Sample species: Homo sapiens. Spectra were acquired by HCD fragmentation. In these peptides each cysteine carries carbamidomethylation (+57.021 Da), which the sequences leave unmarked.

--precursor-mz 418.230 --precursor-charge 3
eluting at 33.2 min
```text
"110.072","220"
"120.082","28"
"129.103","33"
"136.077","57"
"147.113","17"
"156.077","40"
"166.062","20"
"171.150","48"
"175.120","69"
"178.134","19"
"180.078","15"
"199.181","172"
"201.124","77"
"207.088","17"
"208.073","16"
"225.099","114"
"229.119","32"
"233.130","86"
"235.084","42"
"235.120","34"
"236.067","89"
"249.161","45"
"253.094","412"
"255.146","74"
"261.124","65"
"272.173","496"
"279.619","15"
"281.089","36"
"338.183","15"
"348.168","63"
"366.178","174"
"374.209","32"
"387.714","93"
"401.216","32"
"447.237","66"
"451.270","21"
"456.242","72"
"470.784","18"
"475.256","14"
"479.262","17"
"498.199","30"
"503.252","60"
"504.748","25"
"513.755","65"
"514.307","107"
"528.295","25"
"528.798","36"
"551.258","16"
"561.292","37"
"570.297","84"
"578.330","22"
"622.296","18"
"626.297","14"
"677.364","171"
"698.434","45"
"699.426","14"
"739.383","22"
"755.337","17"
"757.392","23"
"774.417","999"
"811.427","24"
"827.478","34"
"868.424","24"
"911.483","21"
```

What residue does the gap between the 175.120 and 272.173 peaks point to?
Peak-to-peak difference 97.053; matches proline (P), residue mass 97.053.

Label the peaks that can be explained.
Imm-H 110.072, Imm-Y 136.077, y_1 175.120, a_2 199.181, internal-ID-CO 201.124, internal-DH-CO 225.099, internal-ID 229.119, internal-PY-CO 233.130, internal-HP 235.120, internal-DH 253.094, y_2-NH3 255.146, internal-PY 261.124, y_2 272.173, internal-IDH 366.178, internal-PYL 374.209, y_6++ 387.714, y_3 401.216, y_7-H2O++ 447.237, a_4 451.270, y_7++ 456.242, b_4 479.262, internal-PYLE 503.252, y_8-H2O++ 504.748, y_8++ 513.755, y_9-H2O++ 561.292, y_9++ 570.297, y_5 677.364, b_6 739.383, y_6-NH3 757.392, y_6 774.417, y_7 911.483

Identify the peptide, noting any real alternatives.
* LIDHPYLEPR: 0.99

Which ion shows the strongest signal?
The m/z 774.417 peak is y_6, meaning the last 6 residues (PYLEPR), charge 1+.

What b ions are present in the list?
b4 and b6.

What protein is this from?
Serine/threonine-protein phosphatase 2A activator (PTPA, Q15257), residues 262 to 271.

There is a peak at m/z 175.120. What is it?
Peak m/z 175.120 -> y_1: the last residue (R), charge 1+.